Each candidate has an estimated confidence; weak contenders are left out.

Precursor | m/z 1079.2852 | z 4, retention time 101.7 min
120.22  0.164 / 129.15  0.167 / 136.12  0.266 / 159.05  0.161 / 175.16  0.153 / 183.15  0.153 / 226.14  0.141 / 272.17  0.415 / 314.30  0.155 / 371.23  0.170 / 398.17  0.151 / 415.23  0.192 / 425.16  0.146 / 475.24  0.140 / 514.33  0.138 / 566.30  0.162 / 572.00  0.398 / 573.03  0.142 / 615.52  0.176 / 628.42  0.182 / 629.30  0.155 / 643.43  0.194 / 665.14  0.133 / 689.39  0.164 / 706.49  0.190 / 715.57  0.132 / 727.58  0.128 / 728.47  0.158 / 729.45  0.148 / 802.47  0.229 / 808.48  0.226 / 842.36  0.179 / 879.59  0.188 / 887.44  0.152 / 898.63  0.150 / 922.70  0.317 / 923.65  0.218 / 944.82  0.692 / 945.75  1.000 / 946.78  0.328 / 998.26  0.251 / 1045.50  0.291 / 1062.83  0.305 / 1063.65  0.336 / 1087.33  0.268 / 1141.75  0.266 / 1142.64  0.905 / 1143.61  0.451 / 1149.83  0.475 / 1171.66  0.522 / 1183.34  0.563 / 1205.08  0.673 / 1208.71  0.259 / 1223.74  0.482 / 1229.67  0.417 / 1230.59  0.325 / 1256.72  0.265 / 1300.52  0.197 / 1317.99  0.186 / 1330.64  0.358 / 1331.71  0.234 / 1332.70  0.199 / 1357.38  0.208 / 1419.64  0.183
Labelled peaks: imm(Y) = 136.12, y1 = 175.16, y2 = 272.17, y3 = 371.23, b6 = 566.30, y11++ = 615.52, y6 = 715.57, y16++ = 879.59, a9 = 887.44, b17++ = 922.70, y9 = 1045.50, b11 = 1141.75, y10 = 1142.64, y10 isotope = 1143.61, y11 = 1229.67, y11 isotope = 1230.59, b12 = 1256.72, y12 = 1330.64, y12 isotope = 1331.71, b13 = 1419.64
Candidate: GGHTNVVSYLLDYPNNVLSVPTTDVSQLTSPSQDESQVPR
Est. probability: 0.90
Error: +0.7 ppm
Explained intensity: 33%
Bonds covered: 14 of 39
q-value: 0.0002
Order not shown by the fragments: G1-V6, V7-L11, P14-V17, L18-D24, V25-L28, S32-D34, E35-Q37

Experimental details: Species: Mus musculus. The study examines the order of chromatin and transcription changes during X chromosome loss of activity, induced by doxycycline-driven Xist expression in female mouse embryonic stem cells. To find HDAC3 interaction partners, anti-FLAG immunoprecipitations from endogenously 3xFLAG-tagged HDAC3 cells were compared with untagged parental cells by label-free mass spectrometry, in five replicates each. Sample details: strain: TX1072 female embryonic stem cell line or derived clone; material: embryonic stem cell nuclear extract; extract: anti-FLAG immunoprecipitation, on-bead digest. Protein digestion was performed with trypsin. Mass spectrometer Orbitrap Fusion, fragmentation HCD. Expect fragment mass errors of up to 0.5 m/z.